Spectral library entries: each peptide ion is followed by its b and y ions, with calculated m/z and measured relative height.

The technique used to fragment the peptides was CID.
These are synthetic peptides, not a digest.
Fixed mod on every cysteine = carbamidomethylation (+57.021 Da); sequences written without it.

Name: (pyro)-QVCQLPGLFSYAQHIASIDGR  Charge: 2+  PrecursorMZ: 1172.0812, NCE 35
347.167	3	y3
371.138	20	b3
460.251	4	y4
499.197	26	b4
547.283	16	y5
612.281	38	b5
618.321	36	y6
659.331	1	y12++
709.334	2	b6
731.405	22	y7
732.865	10	y13++
766.355	3	b7
789.407	2	y14++
817.918	1	y15++
866.444	100	y16++
868.464	42	y8
879.439	7	b8
922.986	18	y17++
996.522	19	y9
999.001	3	b18++
1026.508	3	b9
1067.031	3	y19++
1067.559	44	y10
1085.025	1	b20++
1113.540	1	b10
1116.565	2	y20++
1230.623	21	y11
1276.603	3	b11
1317.655	50	y12
1347.640	1	b12
1464.723	45	y13
1577.807	6	y14
1612.758	10	b14
1634.828	9	y15
1725.842	19	b15
1731.881	93	y16
1796.879	11	b16
1844.965	2	y17
1883.911	1	b17
1996.995	2	b18

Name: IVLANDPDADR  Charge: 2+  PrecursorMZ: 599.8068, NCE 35
175.119	1	y1
213.160	21	b2
290.146	2	y2
326.244	16	b3
361.183	4	y3
397.281	13	b4
401.670	2	y7++
437.188	1	y8++
476.210	3	y4
493.731	100	y9++
511.324	8	b5
543.265	7	y10++
573.263	46	y5
626.351	16	b6
688.290	20	y6
802.333	54	y7
838.430	3	b8
873.370	42	y8
909.468	3	b9
986.454	77	y9
1024.495	3	b10

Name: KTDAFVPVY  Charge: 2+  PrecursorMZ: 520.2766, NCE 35
182.081	21	y1
281.150	2	y2
378.202	84	y3
380.205	17	b7++
416.214	7	b4
429.740	11	b8++
477.271	21	y4
563.282	22	b5
662.351	100	b6
759.404	2	b7
858.472	70	b8

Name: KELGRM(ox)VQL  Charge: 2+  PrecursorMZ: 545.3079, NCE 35
258.145	6	b2
260.160	6	y2
371.229	6	b3
415.731	6	b7++
416.739	3	y7++
479.761	100	b8++
481.260	6	y8++
584.352	3	b5
719.387	18	y6
830.455	21	b7
832.471	44	y7
961.514	50	y8

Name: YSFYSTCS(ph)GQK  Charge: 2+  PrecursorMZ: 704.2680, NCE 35
251.103	6	b2
275.171	1	y2
330.115	2	y5++
332.193	5	y3
380.638	44	y6++
398.171	21	b3
424.154	2	y7++
499.191	9	y4
505.686	5	y8++
561.234	36	b4
579.220	50	y9++
622.736	10	y10++
648.266	19	b5
659.222	13	y5
749.314	16	b6
760.270	28	y6
847.302	100	y7
909.345	2	b7
1010.365	55	y8
1076.343	1	b8
1157.433	22	y9
1244.465	4	y10
1261.423	6	b10

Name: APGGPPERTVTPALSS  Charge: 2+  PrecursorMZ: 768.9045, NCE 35
306.166	1	y3
474.256	41	y5
532.280	3	b11++
575.304	12	y6
579.312	1	y11++
580.807	9	b12++
606.288	3	b7
616.325	33	b13++
627.838	13	y12++
656.349	2	y13++
672.867	100	b14++
674.372	2	y7
684.859	3	y14++
716.383	53	b15++
733.386	15	y15++
863.437	3	b9
931.521	1	y9
962.505	22	b10
1060.563	3	y10
1063.553	69	b11
1157.616	2	y11
1231.643	8	b13
1254.669	3	y12
1344.727	3	b14
1368.712	1	y14

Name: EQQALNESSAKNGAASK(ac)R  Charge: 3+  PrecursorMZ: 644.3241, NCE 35
258.108	3	b2
287.669	1	y5++
316.180	2	y6++
345.224	2	y2
373.201	3	y7++
386.167	2	b3
432.257	14	y3
437.249	9	y8++
457.204	2	b4
472.767	6	y9++
503.294	36	y4
516.283	11	y10++
559.799	17	y11++
570.288	3	b5
574.331	9	y5
624.321	23	y12++
631.352	11	y6
679.321	1	b13++
681.342	100	y13++
684.331	1	b6
714.839	4	b14++
737.884	60	y14++
745.395	10	y7
750.358	1	b15++
773.403	49	y15++
793.874	1	b16++
813.374	2	b7
837.432	36	y16++
873.490	2	y8
878.927	1	b17++
900.406	2	b8
1058.475	1	b10

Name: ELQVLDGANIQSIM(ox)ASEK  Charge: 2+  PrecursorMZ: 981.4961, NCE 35
363.187	10	y3
371.193	10	b3
434.225	16	y4
470.261	26	b4
511.763	1	y9++
568.784	2	y10++
581.260	59	y5
583.345	23	b5
694.344	20	y6
698.372	19	b6
746.869	3	y14++
755.393	6	b7
781.376	89	y7
796.403	8	y15++
826.430	36	b8
860.433	24	y16++
909.435	100	y8
916.975	4	y17++
940.473	25	b9
1022.519	38	y9
1053.557	56	b10
1136.562	77	y10
1181.616	23	b11
1207.599	20	y11
1264.620	75	y12
1268.648	7	b12
1379.647	75	y13
1381.732	35	b13
1492.731	36	y14
1528.768	8	b14
1591.800	10	y15
1599.805	7	b15
1686.837	3	b16
1815.879	2	b17

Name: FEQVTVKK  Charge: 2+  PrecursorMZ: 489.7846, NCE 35
147.113	7	y1
275.208	10	y2
277.118	44	b2
351.729	10	y6++
374.276	7	y3
405.177	25	b3
416.732	16	b7++
475.324	44	y4
504.245	5	b4
574.392	41	y5
605.293	5	b5
702.451	100	y6
704.361	8	b6
831.493	14	y7
832.456	7	b7